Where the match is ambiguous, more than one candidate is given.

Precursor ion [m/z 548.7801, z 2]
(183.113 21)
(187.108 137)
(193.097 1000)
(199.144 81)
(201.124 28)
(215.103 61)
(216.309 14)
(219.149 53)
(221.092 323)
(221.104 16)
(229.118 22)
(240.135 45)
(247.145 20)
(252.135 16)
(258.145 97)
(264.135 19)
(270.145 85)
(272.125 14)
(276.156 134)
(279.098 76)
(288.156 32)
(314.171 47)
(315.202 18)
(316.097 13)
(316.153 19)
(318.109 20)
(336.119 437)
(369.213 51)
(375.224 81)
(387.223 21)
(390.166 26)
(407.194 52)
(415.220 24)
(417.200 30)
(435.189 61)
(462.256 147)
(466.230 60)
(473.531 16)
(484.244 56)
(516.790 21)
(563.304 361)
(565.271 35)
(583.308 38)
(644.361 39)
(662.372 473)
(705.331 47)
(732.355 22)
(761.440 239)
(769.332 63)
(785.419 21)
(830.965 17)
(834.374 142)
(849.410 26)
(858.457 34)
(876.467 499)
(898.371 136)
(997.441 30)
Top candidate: GYDVVTSVEK, probability 0.99
Modified residues: none; Theoretical neutral mass: 1095.5448 Da; Error: +0.8 ppm; Matched intensity: 80%; Bonds covered: 7 of 9; Observed mass: 1095.546 Da; Order not shown by the fragments: G1-Y2, E9-K10
Identified fragments: int(VT-H2O) 183.113, int(SV) 187.108, a_2 193.097, int(VT) 201.124, int(DV) 215.103, b_2 221.092, int(VE) 229.118, y_2-H2O 258.145, int(VTS-H2O) 270.145, y_2 276.156, int(YD) 279.098, int(VTS) 288.156, int(DVV) 314.171, int(SVE) 316.153, b_3-H2O 318.109, b_3 336.119, y_3 375.224, int(VVTS) 387.223, a_4 407.194, int(DVVT) 415.220, int(TSVE) 417.200, b_4 435.189, y_4 462.256, y_5 563.304, y_6-H2O 644.361, y_6 662.372, y_7 761.440, y_8-H2O 858.457, y_8 876.467
Apparently also in the isolation window: VVEGM(ox)QFDR (2+, m/z 548.76): b_2 199.144, y_4 565.271, y_6 769.332, y_7 898.371, y_8 997.441

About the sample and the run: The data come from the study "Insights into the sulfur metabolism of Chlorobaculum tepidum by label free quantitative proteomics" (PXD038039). Sample origin: Chlorobaculum tepidum TLS. The sample: material: whole cell lysate; time: 40 hours post incubation. The enzyme used for digestion was trypsin. Peptides were fragmented with HCD.